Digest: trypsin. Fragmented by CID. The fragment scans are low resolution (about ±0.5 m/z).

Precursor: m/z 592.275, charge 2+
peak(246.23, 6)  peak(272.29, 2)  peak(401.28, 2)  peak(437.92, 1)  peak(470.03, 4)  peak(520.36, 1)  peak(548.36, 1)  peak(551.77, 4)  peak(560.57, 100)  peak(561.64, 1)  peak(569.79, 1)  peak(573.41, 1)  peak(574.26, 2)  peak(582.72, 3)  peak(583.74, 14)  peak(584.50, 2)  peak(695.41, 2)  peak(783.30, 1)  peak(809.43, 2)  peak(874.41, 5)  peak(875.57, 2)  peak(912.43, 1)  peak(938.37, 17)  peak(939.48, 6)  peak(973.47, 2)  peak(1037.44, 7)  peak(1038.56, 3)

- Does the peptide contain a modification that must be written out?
  Yes. To report: oxidation on M5.

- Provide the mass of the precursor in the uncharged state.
  Computed: 1182.535 Da. Method: (m/z − 1.00728) × 2.

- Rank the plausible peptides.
  RDEFM(+15.99)NEVK (very high, 99%)

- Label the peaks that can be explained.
  y2 +VK at 246.23, b2 +RD at 272.29, b3 +E at 401.28, b4 +F at 548.36, b5 +M(+15.99) at 695.41, b6 +N at 809.43, b7 +E at 938.37, b8 +V at 1037.44, b7 iso1 at 939.48, b8 iso1 at 1038.56

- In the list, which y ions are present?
  y2.

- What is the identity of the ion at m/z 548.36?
  Assignment for m/z 548.36: b4, i.e. the first 4 residues (RDEF), charge 1+.

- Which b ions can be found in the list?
  b2, b3, b4, b5, b6, b7 and b8.

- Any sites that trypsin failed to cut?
  It contains 1, located after R1.